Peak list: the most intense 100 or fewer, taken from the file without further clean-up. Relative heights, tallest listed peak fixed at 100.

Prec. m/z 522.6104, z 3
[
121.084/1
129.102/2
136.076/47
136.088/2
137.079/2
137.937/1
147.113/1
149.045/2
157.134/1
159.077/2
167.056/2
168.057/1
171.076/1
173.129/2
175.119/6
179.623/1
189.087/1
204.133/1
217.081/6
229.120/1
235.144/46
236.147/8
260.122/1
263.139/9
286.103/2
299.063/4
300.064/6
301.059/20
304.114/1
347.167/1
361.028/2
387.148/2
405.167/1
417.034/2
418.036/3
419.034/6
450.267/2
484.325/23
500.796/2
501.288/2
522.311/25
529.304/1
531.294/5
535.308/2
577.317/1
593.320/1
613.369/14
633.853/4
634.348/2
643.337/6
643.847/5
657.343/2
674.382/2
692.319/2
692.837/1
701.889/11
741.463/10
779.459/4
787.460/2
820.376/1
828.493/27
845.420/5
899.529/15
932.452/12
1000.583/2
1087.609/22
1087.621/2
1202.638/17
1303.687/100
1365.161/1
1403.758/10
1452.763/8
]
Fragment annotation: 175.119 y1, 484.325 y4, 613.369 y5, 741.463 y6, 828.493 y7, 899.529 y8, 450.267 y8^2+, 1000.583 y9, 500.796 y9^2+, 1087.609 y10, 1202.638 y11, 1303.687 y12, 701.889 y13^2+, 263.139 b2, 535.308 y10-H2O^2+, 643.337 y12-H2O^2+, 235.144 a2, 159.077 int AS, 171.076 int ST-H2O, 189.087 int ST, 217.081 int TD, 286.103 int TDS-H2O, 304.114 int TDS, 136.076 imm. Y, 137.079 imm. Y isotope, 236.147 a2 isotope
Putative IDs:
* YVTDSTASKEPVIR | 0.99
Modifications: none
Elemental formula: C68H112N18O24
Explained intensity: 70%
Backbone bonds with an ion: 11 of 13
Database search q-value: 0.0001
Species: Trichoplusia ni
Observed mass: 1564.809 Da
Order not shown by the fragments: P11-I13

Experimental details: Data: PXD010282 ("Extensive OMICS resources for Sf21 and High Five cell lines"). The study covers Spodoptera frugiperda and Trichoplusia ni. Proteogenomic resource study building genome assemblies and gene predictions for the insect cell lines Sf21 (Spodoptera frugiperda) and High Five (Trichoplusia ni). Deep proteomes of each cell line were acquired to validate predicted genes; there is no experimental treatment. Sample details: strain: High Five; material: cells; extract: tryptic peptides, high pH reversed-phase prefractionated; method: MaxQuant Andromeda peak list, HCD FTMS. Digestion: trypsin. Fragment m/z values are singly charged equivalents where a charge could be assigned, and as recorded otherwise.